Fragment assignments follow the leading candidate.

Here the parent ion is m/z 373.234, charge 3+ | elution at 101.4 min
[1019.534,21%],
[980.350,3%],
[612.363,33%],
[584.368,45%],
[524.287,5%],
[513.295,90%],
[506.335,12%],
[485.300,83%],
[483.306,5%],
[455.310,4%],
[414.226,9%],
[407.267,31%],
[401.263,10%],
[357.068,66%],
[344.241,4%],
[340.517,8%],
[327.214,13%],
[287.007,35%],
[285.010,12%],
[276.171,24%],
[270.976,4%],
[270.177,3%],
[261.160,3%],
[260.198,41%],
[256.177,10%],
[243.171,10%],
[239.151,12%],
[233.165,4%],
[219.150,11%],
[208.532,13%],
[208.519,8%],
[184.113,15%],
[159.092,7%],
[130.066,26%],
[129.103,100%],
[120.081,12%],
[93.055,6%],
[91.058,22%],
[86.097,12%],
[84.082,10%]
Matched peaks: 260.198 is y2+, 407.267 is y3+, 506.335 is y4+, 256.177 is b2+, 327.214 is b3+, 513.295 is b4+, 612.363 is b5+, 243.171 is y2-NH3+, 239.151 is b2-NH3+, 485.300 is a4+, 584.368 is a5+, 414.226 is internal-RAW, 84.082 is imm. K-NH3, 86.097 is imm. L/I, 120.081 is imm. F, 159.092 is imm. W
Possible sequences: {"VRAWVVFKL": "confident"}
Modifications: none | Calculated mass: 1116.6808 Da | Bond coverage: 6 of 8 | Protein: Delta(24)-sterol reductase (DHCR24, Q15392) | Protein's organism: Homo sapiens | Observed mass: 1116.680 Da

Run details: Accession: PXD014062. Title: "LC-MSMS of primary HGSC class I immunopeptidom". The biological source of the sample is Homo sapiens. Sample conditions: material: ovarian tumor tissue; clinical group: high-grade serous ovarian carcinoma; extract: MHC class I immunoprecipitated peptides (W6/32). Was there a digestion step? No, the peptides were measured without protease treatment. What were the spectra measured on? Q Exactive HF.